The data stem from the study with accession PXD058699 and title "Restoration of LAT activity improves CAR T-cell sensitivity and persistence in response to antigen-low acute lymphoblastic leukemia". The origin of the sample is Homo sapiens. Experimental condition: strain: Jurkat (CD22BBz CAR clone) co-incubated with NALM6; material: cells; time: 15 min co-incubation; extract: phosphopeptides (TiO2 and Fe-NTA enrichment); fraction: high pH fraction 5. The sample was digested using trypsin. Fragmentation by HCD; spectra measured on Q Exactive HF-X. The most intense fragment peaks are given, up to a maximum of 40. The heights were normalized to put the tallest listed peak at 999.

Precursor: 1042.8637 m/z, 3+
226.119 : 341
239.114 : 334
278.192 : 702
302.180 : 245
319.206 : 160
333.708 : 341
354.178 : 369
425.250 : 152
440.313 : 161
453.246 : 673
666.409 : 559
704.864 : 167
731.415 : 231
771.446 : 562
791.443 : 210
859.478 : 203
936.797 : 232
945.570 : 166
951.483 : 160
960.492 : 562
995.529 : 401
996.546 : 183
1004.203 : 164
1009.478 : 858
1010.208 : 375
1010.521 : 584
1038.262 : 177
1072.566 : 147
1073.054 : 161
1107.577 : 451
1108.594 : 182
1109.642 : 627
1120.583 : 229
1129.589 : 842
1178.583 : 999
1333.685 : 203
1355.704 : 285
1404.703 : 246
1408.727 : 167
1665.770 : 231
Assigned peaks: 226.119 [PQ internal], 278.192 [y(2)], 302.180 [b(2)-NH3], 319.206 [b(2)], 333.708 [y(5)^2], 354.178 [PQGA internal], 440.313 [y(3)], 453.246 [PQGAV internal], 666.409 [y(5)], 731.415 [b(14)^2], 771.446 [b(7)], 936.797 [y(26)^3], 960.492 [y(18)-H3PO4^2], 1009.478 [y(18)^2], 1010.208 [p-H3PO4^3], 1109.642 [b(10)], 1129.589 [y(21)-H3PO4^2], 1178.583 [y(21)^2], 1355.704 [y(26)-H3PO4^2], 1404.703 [y(26)^2], 1665.770 [y(14)]
First choice: K[Label:2H(4)]WPQGAVPQLPPSAPATSEMTTT[Phospho]PER[Label:13C(6)]PR[Label:13C(6)]
Reliability: 55%
Runners-up: K[Label:2H(4)]WPQGAVPQLPPSAPATS[Phospho]EMTTTPER[Label:13C(6)]PR[Label:13C(6)] 10%; K[Label:2H(4)]WPQGAVPQLPPSAPATSEMT[Phospho]TTPER[Label:13C(6)]PR[Label:13C(6)] 5%; K[Label:2H(4)]WPQGAVPQLPPSAPAT[Phospho]SEMTTTPER[Label:13C(6)]PR[Label:13C(6)] 5%
The doubt is over which residue is modified.
Observed mass: 3125.569 Da